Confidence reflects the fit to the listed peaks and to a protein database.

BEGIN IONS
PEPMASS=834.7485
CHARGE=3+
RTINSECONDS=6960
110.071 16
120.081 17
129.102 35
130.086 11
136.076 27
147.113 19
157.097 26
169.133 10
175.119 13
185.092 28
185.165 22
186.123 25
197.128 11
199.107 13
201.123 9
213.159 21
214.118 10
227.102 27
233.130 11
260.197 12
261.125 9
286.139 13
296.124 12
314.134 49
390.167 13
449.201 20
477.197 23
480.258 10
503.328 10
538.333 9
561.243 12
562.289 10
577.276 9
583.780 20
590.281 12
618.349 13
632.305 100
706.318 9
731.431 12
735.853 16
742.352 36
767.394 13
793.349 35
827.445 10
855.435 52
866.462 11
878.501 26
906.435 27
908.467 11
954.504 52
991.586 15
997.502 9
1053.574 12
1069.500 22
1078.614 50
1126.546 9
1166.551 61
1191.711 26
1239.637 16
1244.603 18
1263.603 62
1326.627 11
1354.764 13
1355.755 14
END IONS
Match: IAAHSFDLVVADPPYLSEEC[+57.0215]LR
Assignment confidence: 99%
Also possible: none close
Modified residues: carbamidomethylation on C20; Chemical formula: C112H172N28O35S; Calculated monoisotopic mass: 2501.2261 Da; Explained intensity: 52%; Protein match: EEF1A lysine methyltransferase 1 (Eef1akmt1, Q9CY45); Residues: 130-151; Precursor neutral mass: 2501.224 Da; Residues the ladder does not order: I1-S5, F6-D7, A11-D12, E19-L21
Peak identities:
175.12,y1
577.28,y4
706.32,y5
793.35,y6
906.44,y7
1069.50,y8
1166.55,y9
583.78,y9²⁺
1263.60,y10
632.31,y10²⁺
480.26,b5
742.35,b7
855.44,b8
954.50,b9
1053.57,b10
1239.64,b12
827.45,a8
185.17,int LV-CO
201.12,int LS
213.16,int LV
233.13,int PY-CO
261.13,int PY
286.14,int VAD
590.28,int PYLSE
110.07,Imm-H
120.08,Imm-F
136.08,Imm-Y
Probable second peptide in the scan: NVQAEEMVEFSSGLK (2+), giving y1 147.11, b2 214.12, y2 260.20, y7 767.39, y8 866.46, y9 997.50, y10 1126.55, y12 1326.63

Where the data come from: The sample analysed here came from Mus musculus. Digested with trypsin. Instrument: Orbitrap Exploris 480; fragmentation: HCD.